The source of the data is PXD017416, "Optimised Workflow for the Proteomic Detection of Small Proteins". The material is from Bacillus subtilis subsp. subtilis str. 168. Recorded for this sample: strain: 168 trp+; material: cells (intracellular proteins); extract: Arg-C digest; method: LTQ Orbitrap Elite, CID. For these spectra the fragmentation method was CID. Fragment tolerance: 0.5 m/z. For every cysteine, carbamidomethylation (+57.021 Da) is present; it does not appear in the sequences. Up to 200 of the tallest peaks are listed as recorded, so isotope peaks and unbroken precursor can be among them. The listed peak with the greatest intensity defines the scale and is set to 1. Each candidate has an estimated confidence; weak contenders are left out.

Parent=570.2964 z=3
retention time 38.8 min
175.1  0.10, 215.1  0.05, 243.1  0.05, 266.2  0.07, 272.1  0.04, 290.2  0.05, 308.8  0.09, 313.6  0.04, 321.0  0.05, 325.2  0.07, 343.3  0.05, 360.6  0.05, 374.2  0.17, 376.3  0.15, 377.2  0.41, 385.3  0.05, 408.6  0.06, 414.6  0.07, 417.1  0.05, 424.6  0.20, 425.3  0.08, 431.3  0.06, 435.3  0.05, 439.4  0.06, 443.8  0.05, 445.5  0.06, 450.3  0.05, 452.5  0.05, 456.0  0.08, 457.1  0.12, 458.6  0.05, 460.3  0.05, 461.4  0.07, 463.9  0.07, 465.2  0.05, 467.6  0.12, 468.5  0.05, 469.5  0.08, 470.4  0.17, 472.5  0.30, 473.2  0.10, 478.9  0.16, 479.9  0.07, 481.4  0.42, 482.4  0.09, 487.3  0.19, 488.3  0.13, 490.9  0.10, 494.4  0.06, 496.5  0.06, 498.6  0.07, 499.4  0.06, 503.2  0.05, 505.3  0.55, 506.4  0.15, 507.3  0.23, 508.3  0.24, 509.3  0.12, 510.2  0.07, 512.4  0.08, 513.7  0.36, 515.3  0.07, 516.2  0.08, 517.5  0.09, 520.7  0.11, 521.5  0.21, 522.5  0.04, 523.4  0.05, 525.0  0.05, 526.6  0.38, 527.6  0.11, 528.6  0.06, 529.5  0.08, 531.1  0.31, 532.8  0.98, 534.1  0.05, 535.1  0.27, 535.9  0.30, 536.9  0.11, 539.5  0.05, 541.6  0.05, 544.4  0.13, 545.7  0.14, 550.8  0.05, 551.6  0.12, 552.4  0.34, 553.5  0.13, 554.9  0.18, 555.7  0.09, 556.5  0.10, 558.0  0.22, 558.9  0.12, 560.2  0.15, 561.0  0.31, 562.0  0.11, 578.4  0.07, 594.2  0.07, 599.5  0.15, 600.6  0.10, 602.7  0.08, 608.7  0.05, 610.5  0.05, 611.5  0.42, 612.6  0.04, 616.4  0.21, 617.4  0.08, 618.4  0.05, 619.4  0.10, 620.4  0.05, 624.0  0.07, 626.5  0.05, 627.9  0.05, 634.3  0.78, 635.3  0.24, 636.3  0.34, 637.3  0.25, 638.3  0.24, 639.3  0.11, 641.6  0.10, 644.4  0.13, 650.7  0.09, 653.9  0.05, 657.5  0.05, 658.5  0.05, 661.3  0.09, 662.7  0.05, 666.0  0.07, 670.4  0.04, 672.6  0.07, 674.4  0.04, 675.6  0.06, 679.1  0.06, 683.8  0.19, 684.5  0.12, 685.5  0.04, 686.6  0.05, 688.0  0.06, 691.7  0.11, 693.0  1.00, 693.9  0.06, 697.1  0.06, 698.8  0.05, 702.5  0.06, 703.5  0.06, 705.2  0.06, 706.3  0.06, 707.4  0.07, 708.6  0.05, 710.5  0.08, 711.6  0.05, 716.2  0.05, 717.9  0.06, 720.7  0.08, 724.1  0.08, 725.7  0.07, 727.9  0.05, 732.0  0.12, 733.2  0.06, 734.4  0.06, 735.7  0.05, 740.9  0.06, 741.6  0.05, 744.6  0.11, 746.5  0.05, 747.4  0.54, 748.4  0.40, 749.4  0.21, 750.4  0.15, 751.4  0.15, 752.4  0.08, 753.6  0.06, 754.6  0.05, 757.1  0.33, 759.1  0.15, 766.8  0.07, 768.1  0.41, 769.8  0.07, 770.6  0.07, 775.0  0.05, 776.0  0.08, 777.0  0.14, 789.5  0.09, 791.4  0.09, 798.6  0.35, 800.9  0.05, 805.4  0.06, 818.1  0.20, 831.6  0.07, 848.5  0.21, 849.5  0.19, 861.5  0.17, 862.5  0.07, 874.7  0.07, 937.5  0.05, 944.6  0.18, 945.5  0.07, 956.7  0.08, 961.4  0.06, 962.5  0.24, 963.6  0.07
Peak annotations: 175.1 -> y1; 290.2 -> y2; 377.2 -> y3; 505.3 -> y4; 634.3 -> y5; 747.4 -> y6; 848.5 -> y7; 481.4 -> y8^2+; 611.5 -> y10^2+; 693.0 -> y11^2+; 757.1 -> y12^2+; 325.2 -> b3; 619.4 -> b5; 861.5 -> b7; 962.5 -> b8; 768.1 -> b13^2+; 487.3 -> y4-H2O; 616.4 -> y5-H2O; 506.4 -> y4 M+1; 617.4 -> y5-H2O M+1; 620.4 -> b5 M+1; 635.3 -> y5 M+1; 862.5 -> b7 M+1; 963.6 -> b8 M+1
Interpretation: [+26.0157]-IGKYMELTIEKSDR
Match confidence: tentative, 50%
Precursor neutral mass: 1707.867 Da